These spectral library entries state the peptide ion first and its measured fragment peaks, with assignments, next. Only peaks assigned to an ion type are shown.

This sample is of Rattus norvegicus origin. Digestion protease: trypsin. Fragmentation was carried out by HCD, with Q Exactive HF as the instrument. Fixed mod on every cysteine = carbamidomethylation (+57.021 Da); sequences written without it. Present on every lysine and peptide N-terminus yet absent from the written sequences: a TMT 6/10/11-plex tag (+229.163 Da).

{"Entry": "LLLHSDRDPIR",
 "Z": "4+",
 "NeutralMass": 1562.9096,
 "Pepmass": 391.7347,
 "mz": [110.072,112.087,158.093,175.119,230.170,272.136,288.203,315.261,328.699,332.506,343.255,353.744,367.243,368.232,385.256,386.209,393.895,428.346,429.726,456.339,474.195,489.746,498.256,541.430,554.796,569.424],
 "y": [100,5,5,38,16,4,7,11,9,13,62,3,4,5,80,3,6,7,32,82,24,5,22,5,3,35],
 "ann": ["H immonium","R-NH3 immonium","y_1-NH3+","y_1+","whole tag","internal DR","y_2+","a_1+","y_5++","y_8+++","b_1+","b_4++","y_3-H2O+","y_3-NH3+","y_3+","y_6++","b_8+++","a_2+","y_7++","b_2+","internal SDRD","y_8-NH3++","y_8++","a_3+","y_9++","b_3+"]}
Probability: 99%

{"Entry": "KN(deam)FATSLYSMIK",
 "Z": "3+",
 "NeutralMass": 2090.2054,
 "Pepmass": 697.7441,
 "mz": [120.081,136.076,230.170,351.732,376.276,460.785,489.360,511.307,545.823,554.824,602.361,611.368,620.400,692.071,692.895,707.434,727.406,736.417,870.495],
 "y": [25,23,43,29,100,11,72,14,16,38,14,45,24,10,23,50,11,19,36],
 "ann": ["F immonium","Y immonium","whole tag","b_2++","y_1+","b_4++","y_2+","b_5++","b_6-H2O++","b_6++","b_7-H2O++","b_7++","y_3+","precursor-NH3+++","b_8++","y_4+","b_9-H2O++","b_9++","y_5+"]}
Probability: 99%